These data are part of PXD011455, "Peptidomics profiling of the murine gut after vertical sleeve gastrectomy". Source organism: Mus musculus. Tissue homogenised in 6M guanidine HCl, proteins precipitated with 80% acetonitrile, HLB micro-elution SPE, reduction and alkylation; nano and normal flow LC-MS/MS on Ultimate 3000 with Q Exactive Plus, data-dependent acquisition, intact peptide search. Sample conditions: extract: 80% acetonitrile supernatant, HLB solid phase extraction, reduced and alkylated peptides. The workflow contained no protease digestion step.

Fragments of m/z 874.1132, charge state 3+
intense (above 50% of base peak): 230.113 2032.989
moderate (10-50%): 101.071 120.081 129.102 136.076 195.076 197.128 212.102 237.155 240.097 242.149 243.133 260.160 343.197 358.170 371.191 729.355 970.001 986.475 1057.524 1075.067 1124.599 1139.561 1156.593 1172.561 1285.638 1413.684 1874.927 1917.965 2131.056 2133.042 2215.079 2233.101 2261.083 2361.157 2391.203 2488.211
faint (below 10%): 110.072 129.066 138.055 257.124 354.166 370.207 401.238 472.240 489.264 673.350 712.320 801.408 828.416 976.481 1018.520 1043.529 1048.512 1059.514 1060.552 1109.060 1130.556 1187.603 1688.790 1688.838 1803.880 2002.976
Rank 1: TQLSNNAKEAVEQFQKTDVTQQL
Confidence in the match: 99%
Molecular formula: C111H182N32O41; Error: +1.4 ppm; Intensity explained: 67%; Source protein: Apolipoprotein A-IV (Apoa4, P06728); Observed mass: 2619.318 Da
Peaks accounted for:
- 260.160: y2 +QL
- 489.264: y4 +TQ
- 1060.552: y9
- 1139.561: y20^2
- 2391.203: y21 +L
- 230.113: b2 +TQ
- 343.197: b3 +L
- 729.355: b7
- 986.475: b9 +KE
- 1057.524: b10 +A
- 1156.593: b11 +V
- 1285.638: b12 +E
- 1413.684: b13 +Q
- 1688.838: b15 +FQ
- 1917.965: b17 +KT
- 2032.989: b18 +D
- 2233.101: b20 +VT
- 2361.157: b21 +Q
- 242.149: y2-H2O
- 243.133: y2-NH3
- 370.207: y3-H2O
- 371.191: y3-NH3
- 472.240: y4-NH3
- 1043.529: y9-NH3
- 1874.927: y16-NH3
- 2261.083: y20-NH3
- 1130.556: y20-H2O^2
- 1187.603: y21-NH3^2
- 212.102: b2-H2O
- 712.320: b7-NH3
- 2215.079: b20-H2O
- 1172.561: b21-NH3^2
- 257.124: QQ internal
- 358.170: TQQ internal
- 101.071: imm(Q)
- 120.081: imm(F)